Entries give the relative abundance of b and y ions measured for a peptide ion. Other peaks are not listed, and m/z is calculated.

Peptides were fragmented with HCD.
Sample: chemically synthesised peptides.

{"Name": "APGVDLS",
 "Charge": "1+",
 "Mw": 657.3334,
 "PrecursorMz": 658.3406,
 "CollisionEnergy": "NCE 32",
 "moz": [169.0972,219.1339,226.1186,325.1870,440.2140,553.2980,587.3035],
 "ab": [40,17,48,72,100,43,80],
 "assignment": ["b2","y2","b3","b4","b5","b6","y6"]}

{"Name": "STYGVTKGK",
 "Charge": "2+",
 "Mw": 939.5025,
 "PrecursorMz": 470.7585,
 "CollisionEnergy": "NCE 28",
 "moz": [147.1128,189.0870,204.1343,295.1870,332.2292,376.7187,409.1718,427.2425,433.2769,508.2402,532.3453,589.3668,752.4301,794.4043,853.4778],
 "ab": [13,35,9,2,7,60,6,11,26,2,16,97,100,4,3],
 "assignment": ["y1","b2","y2","y6^2","y3","y7^2","b4","y8^2","y4","b5","y5","y6","y7","b8","y8"]}

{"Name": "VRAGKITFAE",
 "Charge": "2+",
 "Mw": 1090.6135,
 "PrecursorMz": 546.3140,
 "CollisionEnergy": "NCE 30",
 "moz": [148.0604,219.0975,256.1768,363.7347,366.1660,437.2689,472.7874,512.3303,625.4144,726.4621,873.5305,944.5676],
 "ab": [100,49,10,12,24,45,53,21,45,34,18,12],
 "assignment": ["y1","y2","b2","b7^2","y3","b8^2","b9^2","b5","b6","b7","b8","b9"]}

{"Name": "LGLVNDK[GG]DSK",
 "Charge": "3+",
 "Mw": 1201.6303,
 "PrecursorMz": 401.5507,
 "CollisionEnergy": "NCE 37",
 "moz": [147.1128,171.1128,234.1448,284.1969,349.1718,383.2653,591.3097,706.3366,820.3795,919.4479],
 "ab": [30,80,100,26,54,2,39,52,64,24],
 "assignment": ["y1","b2","y2","b3","y3","b4","y4","y5","y6","y7"]}

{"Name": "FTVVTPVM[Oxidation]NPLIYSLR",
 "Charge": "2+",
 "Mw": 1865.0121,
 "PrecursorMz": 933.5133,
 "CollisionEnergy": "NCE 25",
 "moz": [175.1190,249.1234,288.2030,348.1918,375.2350,447.2602,538.2984,548.3079,651.3824,659.8630,710.3868,759.9211,809.4553,861.5193,891.4645,975.5622,1122.5975,1221.6660,1318.7188,1328.7283,1419.7665,1518.8348],
 "ab": [1,6,2,12,5,11,10,13,2,47,37,4,6,9,1,6,6,3,100,2,41,9],
 "assignment": ["y1","b2","y2","b3","y3","b4","y4","b5","y5","y11^2","y12^2","y13^2","y14^2","y7","b8","y8","y9","y10","y11","b12","y12","y13"]}

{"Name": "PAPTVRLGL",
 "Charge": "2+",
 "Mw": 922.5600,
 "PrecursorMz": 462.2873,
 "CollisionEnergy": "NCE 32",
 "moz": [132.1019,169.0972,378.2423,458.3085,557.3770,658.4246,755.4774,826.5145],
 "ab": [2,19,34,3,11,24,100,10],
 "assignment": ["y1","b2","y7^2","y4","y5","y6","y7","y8"]}

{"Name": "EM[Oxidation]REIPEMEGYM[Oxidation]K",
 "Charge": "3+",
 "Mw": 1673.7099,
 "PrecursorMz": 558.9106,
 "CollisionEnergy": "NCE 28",
 "moz": [147.1128,281.6181,294.1482,322.1414,338.1602,386.6866,387.6617,433.1864,451.2078,457.2115,500.7094,514.2330,516.7281,557.2514,562.2290,581.2494,643.2756,675.3130,699.8232,772.3658,774.3161,901.4084,903.3586,1000.4114,1032.4489],
 "ab": [9,9,8,1,13,13,9,1,12,4,100,38,7,2,25,3,43,87,4,2,52,29,21,41,5],
 "assignment": ["y1","b4^2","y2","y5^2","b5^2","b6^2","y6^2","b3","b7^2","y3","y8^2","y4","b8^2","y9^2","b4","b9^2","y5","b5","y11^2","b6","y6","b7","y7","y8","b8"]}